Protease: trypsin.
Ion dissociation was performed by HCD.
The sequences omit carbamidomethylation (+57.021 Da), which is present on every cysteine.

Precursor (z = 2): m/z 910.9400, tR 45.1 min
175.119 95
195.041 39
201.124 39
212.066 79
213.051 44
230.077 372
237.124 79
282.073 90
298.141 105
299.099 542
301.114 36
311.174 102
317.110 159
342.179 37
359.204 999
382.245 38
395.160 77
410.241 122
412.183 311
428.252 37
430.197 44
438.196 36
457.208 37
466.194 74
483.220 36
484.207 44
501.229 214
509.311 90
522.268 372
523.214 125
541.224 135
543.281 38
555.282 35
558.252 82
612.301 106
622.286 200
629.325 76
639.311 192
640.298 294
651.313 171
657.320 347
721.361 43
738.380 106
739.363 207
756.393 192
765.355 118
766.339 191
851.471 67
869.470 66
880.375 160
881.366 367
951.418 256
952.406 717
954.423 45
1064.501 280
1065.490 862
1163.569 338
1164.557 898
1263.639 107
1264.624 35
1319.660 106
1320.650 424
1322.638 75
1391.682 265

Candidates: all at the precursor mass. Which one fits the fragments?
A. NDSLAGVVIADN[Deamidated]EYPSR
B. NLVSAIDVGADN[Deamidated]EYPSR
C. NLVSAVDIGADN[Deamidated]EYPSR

It is A, NDSLAGVVIADN[Deamidated]EYPSR.

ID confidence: 99%
What each peak is: {"y1 +R": 175.119, "y3 +PS": 359.204, "y4 +Y": 522.268, "y5 +E": 651.313, "y6 +N[Deamidated]": 766.339, "y7 +D": 881.366, "y8 +A": 952.406, "y9 +I": 1065.490, "y10 +V": 1164.557, "y11 +V": 1263.639, "y12 +G": 1320.650, "y13 +A": 1391.682, "b2 +ND": 230.077, "b3 +S": 317.110, "b4 +L": 430.197, "b5 +A": 501.229, "b6 +G": 558.252, "b7 +V": 657.320, "b8 +V": 756.393, "b9 +I": 869.470, "y3-NH3": 342.179, "b2-H2O": 212.066, "b2-NH3": 213.051, "b3-H2O": 299.099, "b4-H2O": 412.183, "b5-H2O": 483.220, "b5-NH3": 484.207, "b6-NH3": 541.224, "b7-H2O": 639.311, "b7-NH3": 640.298, "b8-H2O": 738.380, "b8-NH3": 739.363, "b9-H2O": 851.471, "a7": 629.325, "internal SL": 201.124}